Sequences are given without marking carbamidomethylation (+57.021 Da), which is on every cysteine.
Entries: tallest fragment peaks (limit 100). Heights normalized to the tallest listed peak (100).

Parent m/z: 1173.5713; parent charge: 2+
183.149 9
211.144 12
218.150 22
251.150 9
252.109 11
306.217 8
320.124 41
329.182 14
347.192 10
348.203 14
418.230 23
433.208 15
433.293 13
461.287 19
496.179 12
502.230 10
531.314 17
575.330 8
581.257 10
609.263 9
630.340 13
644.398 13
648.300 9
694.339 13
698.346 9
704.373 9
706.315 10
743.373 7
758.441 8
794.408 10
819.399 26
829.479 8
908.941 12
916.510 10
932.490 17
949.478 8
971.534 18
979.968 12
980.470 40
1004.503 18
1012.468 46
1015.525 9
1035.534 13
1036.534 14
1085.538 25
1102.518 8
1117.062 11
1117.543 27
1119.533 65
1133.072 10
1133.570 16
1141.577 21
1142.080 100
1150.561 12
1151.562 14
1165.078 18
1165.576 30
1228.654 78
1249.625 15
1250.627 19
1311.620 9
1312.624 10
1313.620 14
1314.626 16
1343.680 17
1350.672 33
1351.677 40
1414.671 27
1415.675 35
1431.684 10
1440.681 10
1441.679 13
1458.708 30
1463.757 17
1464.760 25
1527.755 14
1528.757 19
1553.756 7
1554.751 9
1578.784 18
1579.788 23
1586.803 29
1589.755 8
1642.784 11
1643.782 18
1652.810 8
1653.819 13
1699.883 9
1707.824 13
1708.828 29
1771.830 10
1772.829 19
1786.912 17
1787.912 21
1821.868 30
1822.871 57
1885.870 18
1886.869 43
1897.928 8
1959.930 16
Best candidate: IPIHNEDITYDELVLMM[Oxidation]QR
P(correct): 0.50
Competing matches: IPIHNEDITYDELVLM[Oxidation]MQR (0.35)
The doubt is over which residue is modified.
From protein: Protein TFG (TFG, Q92734) | Organism: Homo sapiens | Observed mass: 2345.128 Da
Ions assigned under the best match:
- 183.15: a2
- 211.14: b2
- 306.22: b3-18
- 433.29: a4
- 461.29: b4
- 575.33: b5
- 581.26: y4
- 630.34: y5-64
- 694.34: y5
- 704.37: b6
- 819.40: b7
- 932.49: b8
- 971.53: y8-64
- 1015.53: b9-18
- 1035.53: y8
- 1036.53: y8 isotope
- 1141.58: prec-64^2
- 1150.56: y9
- 1151.56: y9 isotope
- 1249.63: y10-64
- 1250.63: y10-64 isotope
- 1311.62: b11
- 1312.62: b11 isotope
- 1313.62: y10
- 1314.63: y10 isotope
- 1350.67: y11-64
- 1351.68: y11-64 isotope
- 1414.67: y11
- 1415.68: y11 isotope
- 1463.76: y12-64
- 1464.76: y12-64 isotope
- 1527.76: y12
- 1528.76: y12 isotope
- 1553.76: b13
- 1554.75: b13 isotope
- 1578.78: y13-64
- 1579.79: y13-64 isotope
- 1642.78: y13
- 1643.78: y13 isotope
- 1652.81: b14
- 1653.82: b14 isotope
- 1707.82: y14-64
- 1771.83: y14
- 1772.83: y14 isotope
- 1821.87: y15-64
- 1822.87: y15-64 isotope
- 1885.87: y15
Probable second peptide in the scan: NGFIQSLKDDPSQSANLLAEAK/2 at m/z 1173.60, with y2 218.15, y3 347.19, y4 418.23, y5 531.31, y6 644.40, y7 758.44, y8 829.48, y9 916.51, y12 1228.65, y13 1343.68, y14 1458.71, y15 1586.80, y16 1699.88, y17 1786.91

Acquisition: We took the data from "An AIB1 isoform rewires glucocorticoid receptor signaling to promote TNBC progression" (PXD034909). Source species: Homo sapiens. Sample conditions: strain: HEK-293T; material: cells; genotype: transient overexpression of murine AIB1 exon 5 skipped isoform (AIB1∆5); time: 24 h after transfection; treatment: pull-down with anti-AIB1 antibody; extract: AIB1 immunoprecipitate. Enzyme used for proteolysis: trypsin. How were the spectra acquired? On Orbitrap Fusion Lumos, using HCD.